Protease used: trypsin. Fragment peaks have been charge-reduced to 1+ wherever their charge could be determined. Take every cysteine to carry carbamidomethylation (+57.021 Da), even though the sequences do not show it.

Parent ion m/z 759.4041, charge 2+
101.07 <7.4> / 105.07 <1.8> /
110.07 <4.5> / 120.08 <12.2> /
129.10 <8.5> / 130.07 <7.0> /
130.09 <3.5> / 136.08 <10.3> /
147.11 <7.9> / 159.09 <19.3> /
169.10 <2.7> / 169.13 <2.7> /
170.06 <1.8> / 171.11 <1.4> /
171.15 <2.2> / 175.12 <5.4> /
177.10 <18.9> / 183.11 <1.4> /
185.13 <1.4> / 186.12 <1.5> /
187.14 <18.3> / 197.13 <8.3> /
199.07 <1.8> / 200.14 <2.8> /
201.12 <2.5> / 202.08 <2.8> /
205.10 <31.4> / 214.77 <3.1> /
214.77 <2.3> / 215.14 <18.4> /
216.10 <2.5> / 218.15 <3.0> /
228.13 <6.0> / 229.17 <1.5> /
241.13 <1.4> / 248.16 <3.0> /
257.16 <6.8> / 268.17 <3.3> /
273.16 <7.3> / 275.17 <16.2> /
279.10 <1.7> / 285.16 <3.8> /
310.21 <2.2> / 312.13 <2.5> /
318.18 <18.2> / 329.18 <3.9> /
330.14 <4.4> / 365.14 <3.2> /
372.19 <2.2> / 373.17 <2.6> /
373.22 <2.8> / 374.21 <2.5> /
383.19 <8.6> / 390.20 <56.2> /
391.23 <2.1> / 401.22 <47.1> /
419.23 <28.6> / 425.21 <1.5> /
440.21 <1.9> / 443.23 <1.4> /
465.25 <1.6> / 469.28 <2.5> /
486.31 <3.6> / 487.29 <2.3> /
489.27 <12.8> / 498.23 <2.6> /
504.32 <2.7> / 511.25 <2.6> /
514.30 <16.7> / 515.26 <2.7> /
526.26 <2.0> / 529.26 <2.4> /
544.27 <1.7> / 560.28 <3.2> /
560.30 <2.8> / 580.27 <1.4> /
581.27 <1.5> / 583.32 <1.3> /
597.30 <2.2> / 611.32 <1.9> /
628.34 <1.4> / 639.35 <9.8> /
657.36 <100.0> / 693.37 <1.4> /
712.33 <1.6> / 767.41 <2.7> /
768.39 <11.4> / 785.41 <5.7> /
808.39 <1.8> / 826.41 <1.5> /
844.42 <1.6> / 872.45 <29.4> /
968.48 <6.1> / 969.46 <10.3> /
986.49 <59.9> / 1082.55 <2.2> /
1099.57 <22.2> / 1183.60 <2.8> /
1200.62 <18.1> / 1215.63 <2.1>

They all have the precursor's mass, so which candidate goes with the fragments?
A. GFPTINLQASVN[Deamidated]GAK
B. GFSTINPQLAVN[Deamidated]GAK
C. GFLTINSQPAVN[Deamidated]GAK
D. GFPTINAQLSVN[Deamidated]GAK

C, GFLTINSQPAVN[Deamidated]GAK. Matched b and y fragment ions: 7 for A, 8 for B, 16 for C and 7 for D.

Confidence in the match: confident, 99%
Assignments: 101.07: Imm-Q | 120.08: Imm-F | 129.10: y1-H2O | 130.09: y1-NH3 | 147.11: y1 | 169.10: int(PA) | 171.11: int(AV) | 177.10: a2 | 187.14: int(LT-CO) | 197.13: int(LT-H2O) | 200.14: y2-H2O | 201.12: y2-NH3 | 202.08: int(NS) | 205.10: b2 | 215.14: int(LT) | 216.10: int(SQ) | 218.15: y2 | 228.13: int(IN) | 257.16: y3-H2O | 268.17: int(PAV) | 275.17: y3 | 312.13: int(NSQ-H2O) | 318.18: b3 | 329.18: y7++ | 330.14: int(NSQ) | 372.19: y4-H2O | 373.17: y4-NH3 | 383.19: int(PAVN[Deamidated]) | 390.20: y4 | 391.23: a4 | 401.22: b4-H2O | 419.23: b4 | 440.21: int(PAVN[Deamidated]G) | 443.23: int(INSQ) | 489.27: y5 | 511.25: int(PAVN[Deamidated]GA) | 514.30: b5-H2O | 560.30: y6 | 628.34: b6-H2O | 657.36: y7 | 768.39: y8-NH3 | 785.41: y8 | 844.42: b8-NH3 | 872.45: y9 | 968.48: y10-H2O | 969.46: y10-NH3 | 986.49: y10 | 1082.55: y11-NH3 | 1099.57: y11 | 1183.60: y12-NH3 | 1200.62: y12